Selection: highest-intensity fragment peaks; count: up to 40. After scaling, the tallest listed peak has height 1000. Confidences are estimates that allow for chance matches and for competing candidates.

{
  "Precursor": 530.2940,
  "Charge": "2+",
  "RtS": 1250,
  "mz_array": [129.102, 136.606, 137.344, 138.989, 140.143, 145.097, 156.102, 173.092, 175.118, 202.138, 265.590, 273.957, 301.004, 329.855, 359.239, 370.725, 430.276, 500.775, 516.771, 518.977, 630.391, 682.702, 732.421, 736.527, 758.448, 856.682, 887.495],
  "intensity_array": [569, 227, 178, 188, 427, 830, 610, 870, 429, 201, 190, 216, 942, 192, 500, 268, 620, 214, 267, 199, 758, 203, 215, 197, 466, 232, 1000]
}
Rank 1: TAEQK[+72.0211]AALR
Estimated probability: 90%
Chemical formula: C44H78N14O16 | Calculated mass: 1058.5720 Da | Precursor mass error: +1.3 ppm | Backbone bonds with an ion: 6 of 8 | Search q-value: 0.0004 | Protein: 60S ribosomal protein L4 (LOC113205950, A0A6J1SE25) | Protein positions: 394-402
Ion assignments: 145.097 -> a2; 173.092 -> b2; 175.118 -> y1; 359.239 -> y3; 430.276 -> y4; 630.391 -> y5; 758.448 -> y6; 887.495 -> y7

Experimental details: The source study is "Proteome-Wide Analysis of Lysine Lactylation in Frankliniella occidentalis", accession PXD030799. Source organism: Frankliniella sp. BIOUG14947-G11. Recorded for this sample: material: whole insect; extract: anti-lactyllysine immunoaffinity enrichment. Proteolytic enzyme: trypsin. The peptide ions were fragmented by HCD; the mass spectrometer was Q Exactive HF.